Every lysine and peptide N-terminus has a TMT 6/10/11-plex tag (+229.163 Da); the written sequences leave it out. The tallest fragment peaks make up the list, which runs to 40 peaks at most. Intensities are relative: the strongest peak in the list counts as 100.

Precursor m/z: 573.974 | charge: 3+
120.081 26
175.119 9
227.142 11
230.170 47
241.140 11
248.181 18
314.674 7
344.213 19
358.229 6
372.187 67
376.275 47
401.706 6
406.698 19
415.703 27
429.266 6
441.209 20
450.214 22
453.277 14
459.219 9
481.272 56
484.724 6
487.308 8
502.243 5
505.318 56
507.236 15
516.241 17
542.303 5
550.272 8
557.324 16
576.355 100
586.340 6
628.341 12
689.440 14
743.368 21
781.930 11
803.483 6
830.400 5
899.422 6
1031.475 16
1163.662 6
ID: NHFDSSNIAEK
How sure: very high, 99%
Formula: C69[13C]8H120N18[15N]2O24 | Calculated monoisotopic mass: 1718.8993 Da | Intensity explained: 82% | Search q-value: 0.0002 | From protein: Karst, isoform E (kst, A8JNJ6) | Residues: 3216-3226 | Stretches of unproven order: none
Peak assignments: 376.275 [y1], 505.318 [y2], 576.355 [y3], 689.440 [y4], 803.483 [y5], 344.213 [b1], 481.272 [b2], 241.140 [b2++], 628.341 [b3], 314.674 [b3++], 743.368 [b4], 372.187 [b4++], 830.400 [b5], 415.703 [b5++], 459.219 [b6++], 1031.475 [b7], 516.241 [b7++], 487.308 [y2-H2O], 406.698 [b5-H2O++], 899.422 [b6-H2O], 450.214 [b6-H2O++], 507.236 [b7-H2O++], 453.277 [a2], 120.081 [imm. F], 230.170 [tag ion]

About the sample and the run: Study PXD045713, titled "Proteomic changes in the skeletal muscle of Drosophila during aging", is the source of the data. Organism of origin: Drosophila melanogaster. Experimental condition: run type: fraction series; strain: w1118; material: thorax (skeletal muscle), male; mixed conditions: age 1 week and 8 weeks; fraction: 11. Proteins were proteolysed with trypsin. How were the spectra acquired? On Orbitrap Fusion, using HCD.